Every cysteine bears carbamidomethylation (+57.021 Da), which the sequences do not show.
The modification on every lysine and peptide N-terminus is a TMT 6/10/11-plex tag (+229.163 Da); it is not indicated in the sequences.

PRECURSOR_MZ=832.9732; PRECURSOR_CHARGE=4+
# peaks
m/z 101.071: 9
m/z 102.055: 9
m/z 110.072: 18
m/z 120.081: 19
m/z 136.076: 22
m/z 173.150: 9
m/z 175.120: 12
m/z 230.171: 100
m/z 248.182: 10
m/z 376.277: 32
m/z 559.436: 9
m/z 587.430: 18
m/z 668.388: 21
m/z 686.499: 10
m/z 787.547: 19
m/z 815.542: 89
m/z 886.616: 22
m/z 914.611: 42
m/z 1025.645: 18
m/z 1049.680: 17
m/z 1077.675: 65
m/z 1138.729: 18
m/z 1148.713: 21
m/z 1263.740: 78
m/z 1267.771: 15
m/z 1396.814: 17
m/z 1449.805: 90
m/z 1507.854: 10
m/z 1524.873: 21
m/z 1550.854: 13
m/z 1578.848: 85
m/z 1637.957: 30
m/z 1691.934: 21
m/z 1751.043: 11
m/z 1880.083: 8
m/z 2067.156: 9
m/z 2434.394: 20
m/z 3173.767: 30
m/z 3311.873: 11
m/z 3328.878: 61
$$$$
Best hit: KVEVYADADEILQEEIKEYK
Assignment confidence: firm
Could also be: n/a
Formula: C140[13C]16H250N28[15N]4O46; Calculated mass: 3327.8625 Da; Precursor error: +0.4 ppm; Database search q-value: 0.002; Measured neutral mass: 3327.864 Da; Order taken from the database: A8-D9, E18-Y19
Assigned peaks: 230.171 -> tag ion | 1449.805 -> b9 | 815.542 -> b3 | 1578.848 -> b10 | 1263.740 -> b7 | 1077.675 -> b5 | 3328.878 -> p | 914.611 -> b4 | 376.277 -> y1 | 1637.957 -> y9 | 886.616 -> a4 | 136.076 -> Imm-Y | 1691.934 -> b11 | 668.388 -> y3 | 1148.713 -> b6 | 1524.873 -> y8 | 787.547 -> a3 | 1025.645 -> y4 | 587.430 -> b1 | 1138.729 -> y5 | 1049.680 -> a5 | 1396.814 -> y7 | 1267.771 -> y6 | 1550.854 -> a10 | 1751.043 -> y10 | 1507.854 -> y8-17 | 686.499 -> b2 | 102.055 -> Imm-E | 559.436 -> a1 | 101.071 -> Imm-Q | 1880.083 -> y11

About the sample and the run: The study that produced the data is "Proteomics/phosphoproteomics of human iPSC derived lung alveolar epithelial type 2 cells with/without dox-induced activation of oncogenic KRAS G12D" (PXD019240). The specimen is from Homo sapiens. The sample: strain: iPSC line with NKX2-1 GFP and SFTPC tdTomato reporters; material: iPSC-derived alveolar epithelial type 2 cells; genotype: doxycycline-inducible KRAS G12D in AAVS1; extract: whole proteome; tmt mix: doxycycline vs vehicle. Proteolytic enzyme: trypsin. The data come from Q Exactive HF-X. Peaks come from MaxQuant's processed lists, in which most multiply charged fragments are given as 1+.